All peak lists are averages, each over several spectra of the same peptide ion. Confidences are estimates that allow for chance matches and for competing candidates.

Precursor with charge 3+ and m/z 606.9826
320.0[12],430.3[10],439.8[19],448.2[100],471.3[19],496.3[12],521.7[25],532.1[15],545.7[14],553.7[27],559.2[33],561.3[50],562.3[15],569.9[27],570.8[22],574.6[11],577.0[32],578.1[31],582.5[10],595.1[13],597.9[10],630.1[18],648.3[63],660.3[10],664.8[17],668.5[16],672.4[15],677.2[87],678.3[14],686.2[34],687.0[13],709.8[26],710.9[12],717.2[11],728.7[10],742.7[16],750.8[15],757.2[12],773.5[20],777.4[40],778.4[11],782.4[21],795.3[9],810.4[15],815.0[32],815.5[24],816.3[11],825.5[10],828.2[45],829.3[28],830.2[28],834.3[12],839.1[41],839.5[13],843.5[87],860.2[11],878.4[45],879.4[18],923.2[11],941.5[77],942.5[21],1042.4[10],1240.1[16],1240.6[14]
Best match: AALESTLAAITESLKEGD
Conf.: 99%
Elemental formula: C77H131N19O31
Share of listed intensity explained: 53%
Bonds covered: 12 of 17
Protein match: DNA-binding protein HU-alpha (hupA, P0ACF0)
Species: Escherichia coli
Fragment annotation: 320.0 y3; 448.2 y4; 561.3 y5; 648.3 y6; 777.4 y7; 878.4 y8; 439.8 y8 2+; 496.3 y9 2+; 532.1 y10 2+; 782.4 y15 2+; 839.1 y16 2+; 941.5 b10; 471.3 b10 2+; 521.7 b11 2+; 630.1 b13 2+; 815.0 b16 2+; 843.5 b17 2+; 773.5 y15-H2O 2+; 810.4 b9-H2O; 1240.6 b13-H2O; 686.2 b14 2+ or b7; 562.3 y5 13C; 778.4 y7 13C; 879.4 y8 13C; 942.5 b10 13C

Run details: The sample comes from Escherichia coli. Note that fragmentation was by CID. Fragment m/z values are accurate only to about 0.5.